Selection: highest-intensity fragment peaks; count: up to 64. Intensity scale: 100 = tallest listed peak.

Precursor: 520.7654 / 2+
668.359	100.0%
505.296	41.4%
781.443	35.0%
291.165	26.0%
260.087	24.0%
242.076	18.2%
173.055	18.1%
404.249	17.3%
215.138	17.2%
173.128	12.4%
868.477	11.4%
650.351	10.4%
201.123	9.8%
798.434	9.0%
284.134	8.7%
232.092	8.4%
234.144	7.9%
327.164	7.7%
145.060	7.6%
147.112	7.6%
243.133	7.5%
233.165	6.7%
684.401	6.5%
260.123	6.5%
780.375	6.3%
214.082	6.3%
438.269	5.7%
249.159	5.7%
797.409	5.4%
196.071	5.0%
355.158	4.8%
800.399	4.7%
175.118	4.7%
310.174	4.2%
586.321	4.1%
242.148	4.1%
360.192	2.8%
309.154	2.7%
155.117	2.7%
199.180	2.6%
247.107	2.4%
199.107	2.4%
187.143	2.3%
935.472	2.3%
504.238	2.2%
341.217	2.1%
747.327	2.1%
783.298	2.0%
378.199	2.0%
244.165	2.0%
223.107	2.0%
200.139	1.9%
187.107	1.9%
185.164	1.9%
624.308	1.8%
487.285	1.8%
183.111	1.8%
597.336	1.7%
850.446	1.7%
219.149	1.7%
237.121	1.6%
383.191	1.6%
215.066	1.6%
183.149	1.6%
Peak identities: 147.112 [y1] | 234.144 [y2] | 291.165 [y3] | 404.249 [y4] | 505.296 [y5] | 668.359 [y6] | 781.443 [y7] | 868.477 [y8] | 173.055 [b2] | 260.087 [b3] | 487.285 [y5-H2O] | 650.351 [y6-H2O] | 242.076 [b3-H2O] | 355.158 [b4-H2O] | 145.060 [a2] | 232.092 [a3] | 173.128 [internal SL-CO] | 183.111 [internal SL-H2O] | 187.143 [internal TL-CO] | 201.123 [internal SL] | 215.138 [internal TL] | 360.192 [internal LYT-H2O] | 378.199 [internal LYT]
Top candidate: DGSLYTLGSK [very strong, 99%]
Modifications: none
Theoretical neutral mass: 1039.5186 Da
Backbone bonds with an ion: 8 of 9
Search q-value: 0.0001
Protein's organism: Homo sapiens
Measured neutral mass: 1039.516 Da
Cleavage: one end was not made by the enzyme
Order taken from the database: D1-G2

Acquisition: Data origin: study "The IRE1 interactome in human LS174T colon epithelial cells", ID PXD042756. The sample comes from Homo sapiens. Affinity purification mass spectrometry in LS174T colon epithelial cells compared interaction partners of FLAG-tagged IRE1beta and IRE1alpha against empty-vector control cells. Transgene expression was induced with doxycycline, with three pulldown repeats per condition. Conditions of this sample: strain: LS174T; material: colon epithelial cell line. Proteolysis was carried out with trypsin. The data come from Q Exactive. The peak lists were processed by MaxQuant, which moves fragments of known charge to their 1+ m/z.